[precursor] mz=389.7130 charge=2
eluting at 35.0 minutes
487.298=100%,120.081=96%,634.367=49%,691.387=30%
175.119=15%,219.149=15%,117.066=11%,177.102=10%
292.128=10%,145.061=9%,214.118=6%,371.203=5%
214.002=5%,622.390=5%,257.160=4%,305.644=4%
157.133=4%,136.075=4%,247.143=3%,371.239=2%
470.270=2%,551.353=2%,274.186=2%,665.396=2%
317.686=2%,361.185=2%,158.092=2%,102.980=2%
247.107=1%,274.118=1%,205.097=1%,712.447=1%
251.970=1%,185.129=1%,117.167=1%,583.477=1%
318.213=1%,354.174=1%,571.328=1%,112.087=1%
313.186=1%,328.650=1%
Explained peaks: [(175.12, "y1 +R"), (274.19, "y2 +V"), (487.30, "y4 +VN"), (634.37, "y5 +F"), (317.69, "y5++"), (691.39, "y6 +G"), (145.06, "b2 +SG"), (292.13, "b3 +F"), (158.09, "y1-NH3"), (257.16, "y2-NH3"), (371.20, "y3-NH3"), (470.27, "y4-NH3"), (274.12, "b3-H2O"), (117.07, "a2"), (177.10, "internal GF-CO"), (205.10, "internal GF"), (214.12, "internal VN"), (219.15, "internal FV-CO"), (247.14, "internal FV"), (313.19, "internal VNV"), (361.19, "internal FVN"), (112.09, "imm. R-NH3"), (120.08, "imm. F")]
Hits:
1. SGFVNVR - fairly confident, 90%
Molecular formula: C34H55N11O10
Calculated monoisotopic mass: 777.4133 Da
Precursor error: -2.4 ppm
Intensity explained: 90%
Cleavages seen: 5 of 6
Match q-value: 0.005

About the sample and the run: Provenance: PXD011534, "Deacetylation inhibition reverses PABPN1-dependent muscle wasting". Derived from Mus musculus. The sample: genotype: PABPN1 knockdown (shRNA); extract: acetyl-lysine peptide enrichment. Digest: trypsin. The measurements were made on Q Exactive.